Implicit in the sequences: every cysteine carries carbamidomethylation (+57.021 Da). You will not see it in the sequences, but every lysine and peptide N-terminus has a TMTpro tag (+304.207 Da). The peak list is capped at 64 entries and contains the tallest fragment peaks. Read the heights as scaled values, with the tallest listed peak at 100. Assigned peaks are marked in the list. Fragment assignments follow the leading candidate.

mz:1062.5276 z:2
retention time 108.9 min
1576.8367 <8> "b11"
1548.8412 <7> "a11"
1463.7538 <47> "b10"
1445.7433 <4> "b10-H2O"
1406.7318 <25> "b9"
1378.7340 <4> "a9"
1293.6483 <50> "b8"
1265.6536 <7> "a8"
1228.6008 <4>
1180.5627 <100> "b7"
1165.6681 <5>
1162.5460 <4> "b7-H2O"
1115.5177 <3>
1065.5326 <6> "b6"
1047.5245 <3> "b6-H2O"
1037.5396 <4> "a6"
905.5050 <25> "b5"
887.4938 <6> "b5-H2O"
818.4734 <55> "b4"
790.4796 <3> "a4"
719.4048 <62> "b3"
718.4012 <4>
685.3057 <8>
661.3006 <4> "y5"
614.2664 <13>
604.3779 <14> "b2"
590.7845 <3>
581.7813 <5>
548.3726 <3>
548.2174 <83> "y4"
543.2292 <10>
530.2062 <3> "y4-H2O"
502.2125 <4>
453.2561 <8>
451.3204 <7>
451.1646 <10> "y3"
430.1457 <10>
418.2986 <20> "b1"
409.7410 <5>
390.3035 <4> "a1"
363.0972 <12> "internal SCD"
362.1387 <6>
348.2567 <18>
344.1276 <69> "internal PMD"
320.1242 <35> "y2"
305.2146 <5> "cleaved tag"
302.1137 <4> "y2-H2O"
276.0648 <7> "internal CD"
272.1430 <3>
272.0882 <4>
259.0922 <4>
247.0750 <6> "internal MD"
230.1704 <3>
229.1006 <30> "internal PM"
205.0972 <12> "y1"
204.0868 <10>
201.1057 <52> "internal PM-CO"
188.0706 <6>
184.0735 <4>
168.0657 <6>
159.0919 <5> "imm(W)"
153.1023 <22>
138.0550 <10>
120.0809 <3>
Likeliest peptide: LWDVSCDLLGLPMDW
Match confidence: 99%
PTMs: only the fixed ones; Backbone bonds with an ion: 14 of 14; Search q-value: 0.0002

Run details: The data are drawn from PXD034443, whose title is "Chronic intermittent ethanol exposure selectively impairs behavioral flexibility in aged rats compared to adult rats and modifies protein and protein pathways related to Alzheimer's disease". The sample derives from Rattus norvegicus. Recorded for this sample: material: hippocampus; time: aged (70 weeks old at start); tmt mix: ethanol gavage and water gavage rats; fraction: 8. Proteins were subjected to digestion with trypsin. The instrument was Q Exactive HF.